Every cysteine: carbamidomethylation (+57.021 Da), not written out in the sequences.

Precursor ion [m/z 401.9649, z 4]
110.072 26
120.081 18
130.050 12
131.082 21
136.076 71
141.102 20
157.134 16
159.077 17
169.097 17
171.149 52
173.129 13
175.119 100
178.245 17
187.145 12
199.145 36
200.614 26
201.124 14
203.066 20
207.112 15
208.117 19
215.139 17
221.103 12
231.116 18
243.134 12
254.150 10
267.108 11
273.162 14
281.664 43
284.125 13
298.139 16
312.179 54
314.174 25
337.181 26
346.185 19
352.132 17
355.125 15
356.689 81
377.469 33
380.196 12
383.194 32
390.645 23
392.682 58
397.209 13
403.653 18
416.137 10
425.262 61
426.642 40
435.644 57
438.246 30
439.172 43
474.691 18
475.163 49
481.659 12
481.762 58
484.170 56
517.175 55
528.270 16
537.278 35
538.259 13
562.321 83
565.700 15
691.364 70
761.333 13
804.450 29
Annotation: 175.119 -> y1 +R, 312.179 -> y2 +H, 425.262 -> y3 +I, 562.321 -> y4 +H, 281.664 -> y4^2, 691.364 -> y5 +E, 346.185 -> y5^2, 804.450 -> y6 +L, 438.246 -> y7^2 +A, 481.762 -> y8^2 +S, 199.145 -> b2 +VV, 314.174 -> b3 +D, 337.181 -> y5-18^2, 537.278 -> y9-18^2, 383.194 -> b4-18, 171.149 -> a2, 131.082 -> int. SA-28, 159.077 -> int. SA, 173.129 -> int. SL-28, 201.124 -> int. SL, 203.066 -> int. DS, 215.139 -> int. LE-28, 243.134 -> int. LE, 267.108 -> int. EH, 380.196 -> int. LEH, 110.072 -> immonium H
Top hit: VVDSLESALEHIHR
Posterior probability: 99%
PTMs: none; Monoisotopic mass: 1603.8318 Da; Precursor mass error: -0.8 ppm; Intensity explained: 48%; Bond coverage: 10 of 13; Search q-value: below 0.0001; Neutral mass: 1603.830 Da; Residues whose order the peaks leave open: S4-E6

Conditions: The sample material stems from Moorella thermoacetica ATCC 39073. Experimental condition: strain: ATCC 39073. Digestion protease: trypsin. MS instrument: Orbitrap Fusion Lumos | fragmentation: HCD.